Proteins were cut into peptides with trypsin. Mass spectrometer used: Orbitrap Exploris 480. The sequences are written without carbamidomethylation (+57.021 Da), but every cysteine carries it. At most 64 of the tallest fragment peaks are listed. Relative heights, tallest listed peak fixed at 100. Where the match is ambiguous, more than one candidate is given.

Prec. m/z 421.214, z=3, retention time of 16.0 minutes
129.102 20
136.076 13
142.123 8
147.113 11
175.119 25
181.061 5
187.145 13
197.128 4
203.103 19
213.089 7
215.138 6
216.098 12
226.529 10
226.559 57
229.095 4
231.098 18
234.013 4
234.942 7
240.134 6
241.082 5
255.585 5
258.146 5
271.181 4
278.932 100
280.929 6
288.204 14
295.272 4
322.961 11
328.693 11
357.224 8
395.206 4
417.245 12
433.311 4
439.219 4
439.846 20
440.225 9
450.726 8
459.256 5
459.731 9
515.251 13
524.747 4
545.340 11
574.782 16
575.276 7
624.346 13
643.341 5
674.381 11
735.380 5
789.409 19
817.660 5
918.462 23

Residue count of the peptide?
Residue count: 10.

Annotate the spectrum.
y1 175.119
a2 187.145
b2-H2O 197.128
b2 215.138
y2-NH3 271.181
y2 288.204
y5-H2O^2 328.693
y6^2 395.206
y3 417.245
y7-H2O^2 450.726
y7^2 459.731
y8-H2O^2 515.251
y4 545.340
y9^2 574.782
y5 674.381
y6 789.409
y7 918.462

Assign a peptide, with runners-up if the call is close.
LTEEDEKEIR
Posterior probability: 99%

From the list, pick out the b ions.
b2.

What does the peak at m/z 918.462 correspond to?
The peak at m/z 918.462 is the ion y7, which here means the last 7 residues (EDEKEIR), charge 1+.